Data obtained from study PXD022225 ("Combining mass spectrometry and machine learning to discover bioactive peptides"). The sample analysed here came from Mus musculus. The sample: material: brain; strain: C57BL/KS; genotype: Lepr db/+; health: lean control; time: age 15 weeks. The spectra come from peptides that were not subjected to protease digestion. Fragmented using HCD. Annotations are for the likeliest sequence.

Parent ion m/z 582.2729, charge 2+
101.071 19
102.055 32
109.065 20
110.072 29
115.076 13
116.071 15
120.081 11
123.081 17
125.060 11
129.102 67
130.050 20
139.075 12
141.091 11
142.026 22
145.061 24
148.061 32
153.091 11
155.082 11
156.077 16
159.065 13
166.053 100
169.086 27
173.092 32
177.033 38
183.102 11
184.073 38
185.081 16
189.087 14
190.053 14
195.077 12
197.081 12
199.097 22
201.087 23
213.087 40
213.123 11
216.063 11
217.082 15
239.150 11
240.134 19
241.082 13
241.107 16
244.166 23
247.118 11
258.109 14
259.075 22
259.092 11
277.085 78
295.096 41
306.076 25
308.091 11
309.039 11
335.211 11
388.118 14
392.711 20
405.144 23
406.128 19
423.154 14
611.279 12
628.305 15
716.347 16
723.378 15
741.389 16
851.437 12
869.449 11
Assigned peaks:
166.053	y1
295.096	y2
423.154	y3
628.305	b7
741.389	b8
869.449	b9
277.085	y2-H2O
405.144	y3-H2O
406.128	y3-NH3
239.150	b2-H2O
240.134	b2-NH3
611.279	b7-NH3
723.378	b8-H2O
851.437	b9-H2O
101.071	a1
102.055	imm(E)
Best candidate: QKGDGAALQEM[Oxidation]
Assignment confidence: good
Modifications: oxidation on M11
Theoretical neutral mass: 1162.5288 Da
Mass error: +2.1 ppm
Cleavages seen: 4 of 10
Measured neutral mass: 1162.531 Da
Stretches of unproven order: Q1-A7